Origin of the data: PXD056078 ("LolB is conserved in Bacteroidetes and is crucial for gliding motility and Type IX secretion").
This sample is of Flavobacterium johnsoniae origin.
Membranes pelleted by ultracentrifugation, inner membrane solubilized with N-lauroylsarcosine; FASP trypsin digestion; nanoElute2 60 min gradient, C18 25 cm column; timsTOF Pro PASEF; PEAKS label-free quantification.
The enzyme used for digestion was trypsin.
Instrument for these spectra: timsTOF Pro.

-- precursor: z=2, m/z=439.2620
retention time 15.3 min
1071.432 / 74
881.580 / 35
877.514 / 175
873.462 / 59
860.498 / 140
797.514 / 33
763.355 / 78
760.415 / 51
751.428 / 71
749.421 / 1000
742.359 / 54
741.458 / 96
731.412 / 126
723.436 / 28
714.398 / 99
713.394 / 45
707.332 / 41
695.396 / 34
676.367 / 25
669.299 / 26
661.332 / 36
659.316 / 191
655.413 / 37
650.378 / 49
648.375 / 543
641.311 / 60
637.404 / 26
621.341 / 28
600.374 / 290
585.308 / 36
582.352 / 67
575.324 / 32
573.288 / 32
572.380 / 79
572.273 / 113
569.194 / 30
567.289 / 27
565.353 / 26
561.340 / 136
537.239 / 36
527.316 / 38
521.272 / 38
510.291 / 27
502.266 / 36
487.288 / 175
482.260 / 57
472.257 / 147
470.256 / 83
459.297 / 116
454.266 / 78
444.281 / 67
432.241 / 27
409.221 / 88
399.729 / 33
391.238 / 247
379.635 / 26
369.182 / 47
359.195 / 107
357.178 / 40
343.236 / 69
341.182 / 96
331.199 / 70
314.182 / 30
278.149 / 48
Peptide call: KTSGILMK
Chance of being right: 99%
Also possible: none
Modified residues: none
Molecular formula: C38H72N10O11S
Error: -0.9 ppm
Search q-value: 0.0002
Residues the ladder does not order: G4-I5
Labelled peaks:
y7: 749.421
y6: 648.375
b6: 600.374
y3: 391.238
b5: 487.288
precursor: 877.514
y5: 561.340
b7: 731.412
TSGI internal: 359.195
b5-NH3: 470.256
a6: 572.380
y2: 278.149
b7-H2O: 713.394
b4-NH3: 357.178